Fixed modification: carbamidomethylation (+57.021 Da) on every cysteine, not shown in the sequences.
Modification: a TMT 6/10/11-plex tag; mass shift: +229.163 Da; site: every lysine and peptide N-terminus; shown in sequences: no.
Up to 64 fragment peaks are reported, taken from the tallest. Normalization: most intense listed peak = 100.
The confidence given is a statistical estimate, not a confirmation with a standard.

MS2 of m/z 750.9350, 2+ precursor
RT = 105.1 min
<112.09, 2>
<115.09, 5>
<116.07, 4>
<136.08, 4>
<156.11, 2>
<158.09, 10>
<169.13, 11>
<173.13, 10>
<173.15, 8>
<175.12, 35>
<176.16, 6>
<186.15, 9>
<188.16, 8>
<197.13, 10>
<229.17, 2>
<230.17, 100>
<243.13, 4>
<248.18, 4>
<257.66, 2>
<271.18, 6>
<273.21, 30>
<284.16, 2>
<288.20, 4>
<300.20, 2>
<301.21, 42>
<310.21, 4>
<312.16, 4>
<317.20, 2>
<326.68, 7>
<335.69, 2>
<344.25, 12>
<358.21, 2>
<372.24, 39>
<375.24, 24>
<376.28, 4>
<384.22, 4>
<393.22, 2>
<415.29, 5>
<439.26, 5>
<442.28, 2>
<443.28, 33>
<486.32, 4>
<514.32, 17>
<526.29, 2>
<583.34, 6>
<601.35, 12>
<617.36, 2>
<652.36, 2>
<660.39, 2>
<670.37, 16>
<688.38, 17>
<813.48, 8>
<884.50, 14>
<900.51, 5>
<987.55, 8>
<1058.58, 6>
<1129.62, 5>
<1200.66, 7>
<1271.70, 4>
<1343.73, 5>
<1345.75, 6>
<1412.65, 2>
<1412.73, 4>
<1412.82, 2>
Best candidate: AAAASSPVIESLR (confidence 0.99)
Elemental formula: C62[13C]4H114N17[15N]O21
Calculated mass: 1499.8510 Da
Intensity explained: 82%
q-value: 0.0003
Fragment assignments:
<112.09, 2> (R-17 immonium)
<115.09, 5> (n/a)
<116.07, 4> (n/a)
<136.08, 4> (n/a)
<156.11, 2> (n/a)
<158.09, 10> (y1-17)
<169.13, 11> (int(PV-28))
<173.13, 10> (n/a)
<173.15, 8> (n/a)
<175.12, 35> (y1)
<176.16, 6> (n/a)
<186.15, 9> (n/a)
<188.16, 8> (n/a)
<197.13, 10> (int(PV))
<229.17, 2> (n/a)
<230.17, 100> (whole tag)
<243.13, 4> (int(IE))
<248.18, 4> (n/a)
<257.66, 2> (n/a)
<271.18, 6> (y2-17)
<273.21, 30> (a1)
<284.16, 2> (int(SPV))
<288.20, 4> (y2)
<300.20, 2> (n/a)
<301.21, 42> (b1)
<310.21, 4> (int(PVI))
<312.16, 4> (n/a)
<317.20, 2> (n/a)
<326.68, 7> (n/a)
<335.69, 2> (n/a)
<344.25, 12> (a2)
<358.21, 2> (y3-17)
<372.24, 39> (b2)
<375.24, 24> (y3)
<376.28, 4> (n/a)
<384.22, 4> (n/a)
<393.22, 2> (n/a)
<415.29, 5> (a3)
<439.26, 5> (int(PVIE))
<442.28, 2> (n/a)
<443.28, 33> (b3)
<486.32, 4> (a4)
<514.32, 17> (b4)
<526.29, 2> (int(PVIES))
<583.34, 6> (b5-18)
<601.35, 12> (b5)
<617.36, 2> (y5)
<652.36, 2> (n/a)
<660.39, 2> (a6)
<670.37, 16> (b6-18)
<688.38, 17> (b6)
<813.48, 8> (y7)
<884.50, 14> (b8)
<900.51, 5> (y8)
<987.55, 8> (y9)
<1058.58, 6> (y10)
<1129.62, 5> (y11)
<1200.66, 7> (y12)
<1271.70, 4> (n/a)
<1343.73, 5> (n/a)
<1345.75, 6> (n/a)
<1412.65, 2> (n/a)
<1412.73, 4> (n/a)
<1412.82, 2> (n/a)

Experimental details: Sampled organism(s): Emiliania huxleyi. Protein cleavage by trypsin. Fragmentation by HCD; spectra measured on Q Exactive HF.